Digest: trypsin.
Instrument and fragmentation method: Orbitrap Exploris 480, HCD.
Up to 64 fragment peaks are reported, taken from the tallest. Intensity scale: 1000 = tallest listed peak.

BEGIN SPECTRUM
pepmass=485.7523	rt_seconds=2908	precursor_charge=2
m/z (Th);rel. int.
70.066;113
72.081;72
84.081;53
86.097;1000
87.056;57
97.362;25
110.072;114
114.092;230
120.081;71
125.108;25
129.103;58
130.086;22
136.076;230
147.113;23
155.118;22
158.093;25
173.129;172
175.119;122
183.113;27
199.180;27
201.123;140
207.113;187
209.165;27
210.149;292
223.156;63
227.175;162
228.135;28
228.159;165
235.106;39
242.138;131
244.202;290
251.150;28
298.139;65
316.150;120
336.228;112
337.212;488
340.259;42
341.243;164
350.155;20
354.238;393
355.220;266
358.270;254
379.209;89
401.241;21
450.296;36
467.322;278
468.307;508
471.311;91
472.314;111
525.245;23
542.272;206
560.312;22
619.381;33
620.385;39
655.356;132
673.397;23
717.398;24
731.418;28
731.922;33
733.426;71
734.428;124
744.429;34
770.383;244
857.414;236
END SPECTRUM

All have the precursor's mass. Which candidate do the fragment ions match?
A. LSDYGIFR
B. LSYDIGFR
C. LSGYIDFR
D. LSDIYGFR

Option D.

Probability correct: 99%
Identified fragments: 86.097 (immonium L/I), 120.081 (immonium F), 136.076 (immonium Y), 158.093 (y1-NH3), 173.129 (a2), 175.119 (y1), 183.113 (b2-H2O), 201.123 (b2), 298.139 (b3-H2O), 316.150 (b3), 379.209 (y3), 525.245 (y4-NH3), 542.272 (y4), 655.356 (y5), 770.383 (y6), 857.414 (y7)